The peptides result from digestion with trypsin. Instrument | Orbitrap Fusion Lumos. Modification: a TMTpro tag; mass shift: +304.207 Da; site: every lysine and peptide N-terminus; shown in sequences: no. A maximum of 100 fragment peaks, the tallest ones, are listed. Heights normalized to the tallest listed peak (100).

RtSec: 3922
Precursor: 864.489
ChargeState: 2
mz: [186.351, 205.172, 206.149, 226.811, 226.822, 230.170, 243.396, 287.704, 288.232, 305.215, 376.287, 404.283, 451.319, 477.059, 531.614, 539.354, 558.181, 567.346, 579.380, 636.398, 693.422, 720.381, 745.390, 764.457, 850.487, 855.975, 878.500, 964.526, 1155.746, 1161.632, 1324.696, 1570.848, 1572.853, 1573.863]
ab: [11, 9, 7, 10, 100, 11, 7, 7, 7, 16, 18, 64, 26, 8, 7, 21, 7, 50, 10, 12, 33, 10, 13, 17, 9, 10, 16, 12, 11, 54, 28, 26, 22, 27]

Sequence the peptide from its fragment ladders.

Precursor neutral mass is 1726.963 Da (m/z 864.489, charge state 2+).

y series, read from the C-terminus, beginning at water plus a proton (19.018):
y1 451.319: +432.301 = K(+304.21)
y2 579.380: +128.061 = Q
y3 636.398: +57.018 = G
y4 693.422: +57.024 = G
y5 764.457: +71.035 = A
y6 878.500: +114.043 = N
y8 1161.632: +283.132 = a gap consistent with P + W
y9 1324.696: +163.064 = Y
Whole peptide (MH+) minus the last y ion: 403.27 = V with the terminal +304.21

In the b series, reading runs from the N-terminus and begins at a proton (1.007):
b1 404.283: +403.276 = V with the terminal +304.21
b2 567.346: +163.063 = Y
b(n) 964.526: +397.180 = residues left unassigned

Together the steps give VY[283.132]NAGGQK, with each open stretch written as its mass.

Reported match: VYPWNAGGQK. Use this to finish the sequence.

Gap 283.132 -> PW (283.132)
Calculated mass 1726.965 Da; observed 1726.963 Da.

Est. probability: 99%
Fragment assignments:
* 451.319 = y1
* 579.380 = y2
* 636.398 = y3
* 693.422 = y4
* 764.457 = y5
* 878.500 = y6
* 1161.632 = y8
* 1324.696 = y9
* 404.283 = b1
* 567.346 = b2
* 964.526 = b5
* 376.287 = a1
* 539.354 = a2
* 855.975 = prec-NH3++
* 305.215 = intact tag